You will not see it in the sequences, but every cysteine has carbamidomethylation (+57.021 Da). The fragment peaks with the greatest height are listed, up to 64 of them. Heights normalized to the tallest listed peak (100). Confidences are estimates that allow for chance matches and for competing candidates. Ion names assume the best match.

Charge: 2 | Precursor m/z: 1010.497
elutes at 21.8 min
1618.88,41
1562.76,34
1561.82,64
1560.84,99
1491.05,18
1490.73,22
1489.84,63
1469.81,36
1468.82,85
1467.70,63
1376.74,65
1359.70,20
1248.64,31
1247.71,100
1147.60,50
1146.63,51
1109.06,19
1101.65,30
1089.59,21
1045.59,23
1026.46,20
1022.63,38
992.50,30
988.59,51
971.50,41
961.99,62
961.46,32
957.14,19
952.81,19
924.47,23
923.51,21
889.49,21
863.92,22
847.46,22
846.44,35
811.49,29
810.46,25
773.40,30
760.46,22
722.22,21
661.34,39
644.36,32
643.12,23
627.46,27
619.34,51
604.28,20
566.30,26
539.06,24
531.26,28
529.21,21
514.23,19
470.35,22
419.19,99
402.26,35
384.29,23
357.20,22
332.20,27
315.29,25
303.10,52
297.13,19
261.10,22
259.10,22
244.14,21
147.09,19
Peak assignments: 261.10 y2 +NK | 332.20 y3 +A | 419.19 y4 +S | 619.34 y6 +SI | 846.44 y8 +NI | 961.46 y9 +D | 1089.59 y10 +Q | 1146.63 y11 +G | 1247.71 y12 +T | 1376.74 y13 +E | 1489.84 y14 +L | 1618.88 y15 +E | 923.51 y17²⁺ +QV | 303.10 b3 +SSQ | 402.26 b4 +V | 531.26 b5 +E | 644.36 b6 +L | 773.40 b7 +E | 244.14 y2-NH3 | 315.29 y3-NH3 | 1359.70 y13-NH3 | 384.29 b4-H2O | 514.23 b5-NH3 | 627.46 b6-NH3 | 147.09 a2 or y1 | 847.46 y8 isotope | 1248.64 y12 isotope | 1490.73 y14 isotope
Proposed peptides:
1) SSQVELETGQDNISISANK, very high
Calculated monoisotopic mass: 2018.9756 Da; Backbone bonds with an ion: 14 of 18; Taxon: Nitrosopumilus maritimus; Observed mass: 2018.979 Da; Residues whose order the peaks leave open: N12-I13, S14-I15, N18-K19

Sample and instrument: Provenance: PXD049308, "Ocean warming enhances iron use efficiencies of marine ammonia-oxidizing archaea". The sample was taken from Nitrosopumilus maritimus SCM1. The proteins were cleaved with trypsin. The mass spectrometer was Orbitrap Fusion. Fragment tolerance: 0.5 m/z.